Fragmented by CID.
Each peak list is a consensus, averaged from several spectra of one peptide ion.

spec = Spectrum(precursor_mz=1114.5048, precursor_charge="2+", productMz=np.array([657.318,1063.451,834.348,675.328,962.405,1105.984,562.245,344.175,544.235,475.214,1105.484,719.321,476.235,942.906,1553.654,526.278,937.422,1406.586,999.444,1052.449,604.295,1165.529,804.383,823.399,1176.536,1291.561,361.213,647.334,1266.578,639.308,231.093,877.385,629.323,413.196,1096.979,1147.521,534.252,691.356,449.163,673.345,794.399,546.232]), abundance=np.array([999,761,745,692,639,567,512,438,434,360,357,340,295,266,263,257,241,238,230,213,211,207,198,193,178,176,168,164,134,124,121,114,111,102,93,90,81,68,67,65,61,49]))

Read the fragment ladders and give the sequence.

At charge 2+, a precursor m/z of 1114.5048 gives a neutral mass of 2226.995 Da.

y series | from C-terminus | start H2O + H+ (19.018):
y? 361.213: +342.195 = a gap consistent with R + W
y? 476.235: +115.022 = D
y? 604.295: +128.060 = Q
y? 719.321: +115.026 = D
y? 834.348: +115.027 = D
y? 962.405: +128.057 = Q
y? 1063.451: +101.046 = T
y? 1176.536: +113.085 = L/I
y? 1291.561: +115.025 = D
y? 1406.586: +115.025 = D
y? 1553.654: +147.068 = F
Gap from the last y ion to MH+: 674.35 = residues left unassigned

The b-ion series, read from the N-terminus, with a start of 1.007 (one proton):
b2 231.093: +230.086 = a gap consistent with E + T
b3 344.175: +113.082 = L/I
b4 475.214: +131.039 = M
b5 562.245: +87.031 = S
b6 675.328: +113.083 = L/I
b8 937.422: +262.094 = a gap consistent with D + F, or M + M
b9 1052.449: +115.027 = D
b10 1165.529: +113.080 = L/I
b11 1266.578: +101.049 = T

Partial sequence: <gap 230.086>LMSLFDDLTQDDQD<gap 342.195>. L is written for L/I.

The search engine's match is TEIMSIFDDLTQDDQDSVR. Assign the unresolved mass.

- TE: calculated 230.090, observed 230.086
- SVR: calculated 342.202, observed 342.195
The whole peptide comes to 2226.995 Da, against 2226.995 measured.

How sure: near certain
Ion assignments: 657.318 (b6-18), 1063.451 (y9), 834.348 (y7), 675.328 (b6), 962.405 (y8), 1105.984 (precursor-17^2+), 562.245 (b5), 344.175 (b3), 544.235 (b5-18), 475.214 (b4), 1105.484 (precursor-18^2+), 719.321 (y6), 476.235 (y4), 942.906 (y16^2+), 1553.654 (y13), 937.422 (b8), 1406.586 (y12), 999.444 (y17^2+), 1052.449 (b9), 604.295 (y5), 1165.529 (b10), 804.383 (b7-18), 1176.536 (y10), 1291.561 (y11), 361.213 (y3), 647.334 (a6), 1266.578 (b11), 231.093 (b2), 877.385 (y15^2+), 1147.521 (b10-18), 534.252 (a5)